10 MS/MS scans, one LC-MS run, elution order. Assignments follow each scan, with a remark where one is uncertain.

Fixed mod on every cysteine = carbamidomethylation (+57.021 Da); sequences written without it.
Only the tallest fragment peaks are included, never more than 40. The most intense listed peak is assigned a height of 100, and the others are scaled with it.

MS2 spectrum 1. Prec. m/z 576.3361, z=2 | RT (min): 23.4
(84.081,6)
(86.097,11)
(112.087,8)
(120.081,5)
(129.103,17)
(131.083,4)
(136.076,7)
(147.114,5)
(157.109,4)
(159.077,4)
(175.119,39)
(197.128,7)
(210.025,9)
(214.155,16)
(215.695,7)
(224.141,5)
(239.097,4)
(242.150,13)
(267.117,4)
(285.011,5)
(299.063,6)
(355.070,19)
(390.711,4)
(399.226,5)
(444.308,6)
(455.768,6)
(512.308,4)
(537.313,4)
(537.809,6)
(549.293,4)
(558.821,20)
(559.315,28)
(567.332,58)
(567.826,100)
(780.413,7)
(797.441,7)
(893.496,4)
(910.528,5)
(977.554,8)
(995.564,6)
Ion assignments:
y(1) +R 175.119
y(3) +IR 444.308
y(6) +SHE 797.441
y(6)++ 399.226
y(7) +I 910.528
y(7)++ 455.768
y(8)++ +L 512.308
b(2) +QL 242.150
b(8) 977.554
y(1)-H2O 157.109
y(6)-NH3 780.413
y(6)-NH3++ 390.711
y(7)-NH3 893.496
b(2)-H2O 224.141
a(2) 214.155
prec-H2O++ 567.332
prec-NH3++ 567.826
Imm-L/I 86.097
Imm-R-NH3 112.087
Proposed sequence: QLISHEIRR (confidence 99%)
Explained intensity: 64%
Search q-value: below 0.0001

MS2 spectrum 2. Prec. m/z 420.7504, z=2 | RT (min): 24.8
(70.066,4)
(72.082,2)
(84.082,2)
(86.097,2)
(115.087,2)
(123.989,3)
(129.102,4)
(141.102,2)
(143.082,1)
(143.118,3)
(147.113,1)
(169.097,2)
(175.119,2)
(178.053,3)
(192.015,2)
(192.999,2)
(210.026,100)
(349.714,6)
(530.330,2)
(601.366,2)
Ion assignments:
y(1) +K 147.113
y(5) 530.330
y(6) +A 601.366
y(7)++ +P 349.714
b(2) +AA 143.082
y(1)-H2O 129.102
a(2) 115.087
Imm-P 70.066
Imm-K-NH3 84.082
Imm-L/I 86.097
Proposed sequence: AAPALAQAK (confidence 90%)
Explained intensity: 17%
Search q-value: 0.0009

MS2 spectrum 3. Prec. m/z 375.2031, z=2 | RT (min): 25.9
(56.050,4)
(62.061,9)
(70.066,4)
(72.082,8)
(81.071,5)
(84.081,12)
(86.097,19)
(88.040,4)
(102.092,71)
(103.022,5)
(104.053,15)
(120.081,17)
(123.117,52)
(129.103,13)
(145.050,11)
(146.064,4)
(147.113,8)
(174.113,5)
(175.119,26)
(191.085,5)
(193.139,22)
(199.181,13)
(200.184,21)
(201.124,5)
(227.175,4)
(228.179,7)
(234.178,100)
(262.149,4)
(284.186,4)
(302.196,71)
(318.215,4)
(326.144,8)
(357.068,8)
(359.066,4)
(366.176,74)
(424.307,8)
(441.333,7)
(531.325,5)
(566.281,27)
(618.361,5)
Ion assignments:
y(1) +R 175.119
y(5) 531.325
y(6) +S 618.361
a(2) 191.085
Imm-L/I 86.097
Imm-M 104.053
Proposed sequence: MSTALAR (confidence 90%)
Explained intensity: 11%
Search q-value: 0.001

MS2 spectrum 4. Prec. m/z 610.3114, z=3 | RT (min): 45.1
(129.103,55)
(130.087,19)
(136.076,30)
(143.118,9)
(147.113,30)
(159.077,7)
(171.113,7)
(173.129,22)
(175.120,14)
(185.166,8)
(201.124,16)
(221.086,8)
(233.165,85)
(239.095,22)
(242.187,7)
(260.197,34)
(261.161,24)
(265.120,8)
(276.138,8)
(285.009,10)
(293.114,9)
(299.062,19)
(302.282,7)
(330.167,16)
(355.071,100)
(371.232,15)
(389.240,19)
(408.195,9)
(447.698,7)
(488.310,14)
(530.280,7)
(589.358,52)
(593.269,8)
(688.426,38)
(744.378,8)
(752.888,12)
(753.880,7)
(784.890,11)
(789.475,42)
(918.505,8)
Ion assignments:
y(1) +K 147.113
y(2) +L 260.197
y(3) +E 389.240
y(4) +V 488.310
y(5) +T 589.358
y(6) +V 688.426
y(7) +T 789.475
y(13)++ 784.890
b(2) +FL 261.161
b(3) +M[Oxidation] 408.195
y(1)-H2O 129.103
y(1)-NH3 130.087
y(2)-H2O 242.187
y(3)-H2O 371.232
y(13)-CH4SO++ 752.888
b(7)-NH3++ 447.698
a(2) 233.165
internal-TV-CO 173.129
internal-TV 201.124
internal-M[Oxidation]K 276.138
internal-ETV 330.167
Proposed sequence: FLM[Oxidation]KM[Oxidation]NNETVTVELK (confidence 99%)
Explained intensity: 65%
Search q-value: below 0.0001

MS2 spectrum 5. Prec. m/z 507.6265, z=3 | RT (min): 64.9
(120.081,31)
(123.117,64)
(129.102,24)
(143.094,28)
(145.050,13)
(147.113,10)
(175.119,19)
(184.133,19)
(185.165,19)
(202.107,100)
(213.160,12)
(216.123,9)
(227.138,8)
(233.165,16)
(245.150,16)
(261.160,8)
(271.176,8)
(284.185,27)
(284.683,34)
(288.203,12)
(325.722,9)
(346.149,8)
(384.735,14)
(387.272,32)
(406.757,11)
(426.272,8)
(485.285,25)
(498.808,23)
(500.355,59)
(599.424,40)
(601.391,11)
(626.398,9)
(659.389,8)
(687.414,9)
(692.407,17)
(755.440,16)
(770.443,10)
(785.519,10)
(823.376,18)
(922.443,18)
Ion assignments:
y(1) +R 175.119
y(2) +L 288.203
y(3) +V 387.272
y(4) +L 500.355
y(5) +V 599.424
y(7) +SV 785.519
y(12)++ 687.414
b(7) 823.376
b(8) +V 922.443
y(2)-NH3 271.176
Imm-F 120.081
Proposed sequence: M[Oxidation]FLRGDSVVLVLR (confidence 99%)
Explained intensity: 31%
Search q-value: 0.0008

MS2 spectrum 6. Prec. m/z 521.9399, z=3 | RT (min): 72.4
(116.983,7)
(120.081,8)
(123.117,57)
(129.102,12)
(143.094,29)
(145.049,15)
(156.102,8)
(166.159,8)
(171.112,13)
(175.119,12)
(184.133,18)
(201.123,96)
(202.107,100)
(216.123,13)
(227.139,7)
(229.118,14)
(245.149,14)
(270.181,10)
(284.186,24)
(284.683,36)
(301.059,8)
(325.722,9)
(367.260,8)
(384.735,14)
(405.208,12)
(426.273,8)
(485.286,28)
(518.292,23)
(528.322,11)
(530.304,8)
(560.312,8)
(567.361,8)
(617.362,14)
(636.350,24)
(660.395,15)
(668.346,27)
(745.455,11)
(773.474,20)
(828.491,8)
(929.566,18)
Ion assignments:
y(1) +R 175.119
y(3) +TE 405.208
y(4) +L 518.292
y(5) +V 617.362
y(6) +K 745.455
y(9)++ +NLM[Oxidation] 560.312
y(11)++ +TD 668.346
b(2) +DL 229.118
y(7)-CH4SO 828.491
y(11)-CH4SO++ 636.350
a(2) 201.123
Proposed sequence: DLTDNLM[Oxidation]KVLTER (confidence 99%)
Explained intensity: 32%
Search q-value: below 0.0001
Another precursor seems to contribute: IGVIESLLAK (2+), giving b(2) 171.112, b(3) 270.181, y(6) 660.395, y(7) 773.474, y(9) 929.566

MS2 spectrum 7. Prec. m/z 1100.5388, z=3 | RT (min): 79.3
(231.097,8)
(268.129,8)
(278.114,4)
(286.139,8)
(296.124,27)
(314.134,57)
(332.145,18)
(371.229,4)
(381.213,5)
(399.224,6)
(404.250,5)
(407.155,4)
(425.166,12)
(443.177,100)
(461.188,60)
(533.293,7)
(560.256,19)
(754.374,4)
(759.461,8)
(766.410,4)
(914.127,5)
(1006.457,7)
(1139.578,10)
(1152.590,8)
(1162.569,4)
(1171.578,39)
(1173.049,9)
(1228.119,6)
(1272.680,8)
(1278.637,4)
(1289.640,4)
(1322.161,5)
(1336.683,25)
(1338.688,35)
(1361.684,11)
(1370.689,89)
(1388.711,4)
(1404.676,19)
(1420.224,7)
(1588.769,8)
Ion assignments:
y(3) +KEK 404.250
y(4) +E 533.293
y(6) +LI 759.461
y(11) 1336.683
y(13) +HD 1588.769
y(21)++ 1171.578
y(22)++ +L 1228.119
y(23)++ +T 1278.637
y(24)++ +S 1322.161
y(25)++ +P 1370.689
y(26)++ +V 1420.224
b(2) +[Acetyl]-ST 231.097
b(3) +T 332.145
b(4) +E 461.188
b(5) +V 560.256
y(6)-H2O++ 371.229
y(11)-CH4SO 1272.680
y(21)-CH4SO++ 1139.578
y(21)-H2O++ 1162.569
y(25)-CH4SO++ 1338.688
y(25)-H2O++ 1361.684
b(3)-H2O 314.134
b(4)-H2O 443.177
internal-PST-H2O 268.129
internal-PST 286.139
internal-PSTL 399.224
Proposed sequence: [Acetyl]-STTEVPSTLPGNVSLADHDPAM[Oxidation]FDLIEKEK (confidence 90%)
Explained intensity: 83%
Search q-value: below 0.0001

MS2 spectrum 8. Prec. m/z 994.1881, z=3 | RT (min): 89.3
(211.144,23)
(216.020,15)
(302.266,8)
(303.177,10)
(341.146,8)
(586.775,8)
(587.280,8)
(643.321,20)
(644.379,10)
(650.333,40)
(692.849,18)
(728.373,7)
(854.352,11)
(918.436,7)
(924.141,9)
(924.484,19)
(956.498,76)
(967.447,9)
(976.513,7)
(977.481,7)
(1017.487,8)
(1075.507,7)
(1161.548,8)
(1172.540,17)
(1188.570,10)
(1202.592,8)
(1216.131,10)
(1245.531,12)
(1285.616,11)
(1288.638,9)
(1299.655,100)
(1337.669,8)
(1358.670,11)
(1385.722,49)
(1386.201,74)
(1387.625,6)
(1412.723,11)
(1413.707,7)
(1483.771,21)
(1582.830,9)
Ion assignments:
y(2) +QR 303.177
y(5) +IVE 644.379
y(8) +EED 1017.487
y(10) +GK 1202.592
y(11) +P 1299.655
y(11)++ 650.333
y(12) +L 1412.723
y(13) +A 1483.771
y(14) +V 1582.830
y(25)++ 1385.722
y(25)+++ 924.141
y(26)+++ +P 956.498
b(2) +IP 211.144
b(12) 1285.616
internal-PGAD 341.146
Proposed sequence: IPPGADVEYTLELVALPGKEEDIVEQR (confidence 90%)
Explained intensity: 55%
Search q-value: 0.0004

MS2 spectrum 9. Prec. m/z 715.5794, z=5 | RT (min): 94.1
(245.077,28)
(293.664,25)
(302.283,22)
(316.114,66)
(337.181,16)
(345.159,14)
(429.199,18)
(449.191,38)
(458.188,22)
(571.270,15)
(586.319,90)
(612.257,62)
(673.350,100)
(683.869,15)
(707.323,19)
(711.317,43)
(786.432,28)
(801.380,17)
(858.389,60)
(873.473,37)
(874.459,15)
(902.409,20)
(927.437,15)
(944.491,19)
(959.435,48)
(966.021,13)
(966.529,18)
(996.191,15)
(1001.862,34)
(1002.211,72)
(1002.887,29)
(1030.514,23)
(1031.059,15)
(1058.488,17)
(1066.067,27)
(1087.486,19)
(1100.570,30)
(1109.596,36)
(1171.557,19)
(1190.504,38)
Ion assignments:
y(6) 586.319
y(6)++ 293.664
y(7) +S 673.350
y(7)++ 337.181
y(8) +L 786.432
y(9) +S 873.473
y(10) +A 944.491
y(28)+++ 1001.862
b(5) 458.188
b(6) +I 571.270
y(12)-NH3 1171.557
internal-ADE 316.114
internal-ADEI 429.199
Proposed sequence: AAADEIPLTLAVLRDHIEKELSDEASLSPEAAAK (confidence 60%) / other (confidence 40%)

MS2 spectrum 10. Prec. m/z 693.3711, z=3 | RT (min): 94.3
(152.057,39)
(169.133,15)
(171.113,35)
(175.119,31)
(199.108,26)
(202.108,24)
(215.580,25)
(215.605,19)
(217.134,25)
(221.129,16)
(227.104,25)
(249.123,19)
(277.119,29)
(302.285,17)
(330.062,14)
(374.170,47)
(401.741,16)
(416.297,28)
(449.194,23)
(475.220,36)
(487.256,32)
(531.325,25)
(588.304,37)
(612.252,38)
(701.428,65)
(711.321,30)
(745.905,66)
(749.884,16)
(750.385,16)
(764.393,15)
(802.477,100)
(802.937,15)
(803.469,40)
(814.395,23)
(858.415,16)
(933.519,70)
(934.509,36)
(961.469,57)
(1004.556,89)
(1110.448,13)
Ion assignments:
y(1) +R 175.119
y(3) +KI 416.297
y(4) +D 531.325
y(6) +GI 701.428
y(7) +T 802.477
y(7)++ 401.741
y(8) +M 933.519
y(9) +A 1004.556
y(13)++ 745.905
b(2) +TP 199.108
b(4) +FE 475.220
b(5) +L 588.304
b(7) +PE 814.395
b(8) +F 961.469
a(2) 171.113
internal-PE 227.104
internal-FE-CO 249.123
internal-FE 277.119
internal-PFE 374.170
internal-PFEL 487.256
Proposed sequence: TPFELPEFIAMTGIDKIR (confidence 98%)
Explained intensity: 65%
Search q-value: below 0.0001

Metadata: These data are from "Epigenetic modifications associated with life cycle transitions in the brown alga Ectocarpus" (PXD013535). Species of origin: Ectocarpus siliculosus. Recorded for this sample: strain: Ec32; material: histones from isolated nuclei; extract: acid-extracted histones, SDS-PAGE gel band, protease digest. The digestion used trypsin. Precursors were fragmented using HCD; instrument: Q Exactive HF-X.